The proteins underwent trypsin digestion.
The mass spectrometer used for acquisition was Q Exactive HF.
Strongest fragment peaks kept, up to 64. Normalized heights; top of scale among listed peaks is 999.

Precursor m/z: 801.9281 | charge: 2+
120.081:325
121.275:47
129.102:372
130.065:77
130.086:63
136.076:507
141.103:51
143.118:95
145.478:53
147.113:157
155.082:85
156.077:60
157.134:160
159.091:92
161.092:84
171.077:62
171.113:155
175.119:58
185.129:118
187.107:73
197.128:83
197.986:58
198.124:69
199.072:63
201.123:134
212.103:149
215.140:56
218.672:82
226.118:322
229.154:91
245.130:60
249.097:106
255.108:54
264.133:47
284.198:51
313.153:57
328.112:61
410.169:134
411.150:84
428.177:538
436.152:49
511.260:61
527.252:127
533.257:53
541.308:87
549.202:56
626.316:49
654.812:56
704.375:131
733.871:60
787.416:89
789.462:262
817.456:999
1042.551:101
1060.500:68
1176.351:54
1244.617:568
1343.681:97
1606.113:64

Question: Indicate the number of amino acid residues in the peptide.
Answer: Residue count: 15.

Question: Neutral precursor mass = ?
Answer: The calculation (m/z − 1.00728) × 2 returns 1601.842 Da.

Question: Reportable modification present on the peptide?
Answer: No, nothing to report.

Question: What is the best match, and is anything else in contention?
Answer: ALAERYLPQSDVVAA
Match confidence: almost certain

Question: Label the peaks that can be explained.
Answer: imm(Y) = 136.08, a2 = 157.13, y2 = 161.09, b2 = 185.13, internal-PQS = 313.15, internal-PQSD = 428.18, b5 = 541.31, internal-PQSDVV = 626.32, b6 = 704.38, a7 = 789.46, b7 = 817.46, b9 = 1042.55, b11 = 1244.62, b12 = 1343.68

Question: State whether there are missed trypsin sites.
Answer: Missed cleavages: 1; C-terminal to R5.

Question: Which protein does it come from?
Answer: Probable glucan 1,3-beta-glucosidase A (exgA, A1D4Q5, Neosartorya fischeri), residues 191 to 205 (other genes whose proteins hold it: 1).

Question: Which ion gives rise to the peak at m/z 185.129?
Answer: The signal at m/z 185.129 corresponds to b2, namely the first 2 residues (AL), charge 1+.

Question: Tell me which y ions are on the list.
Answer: y2.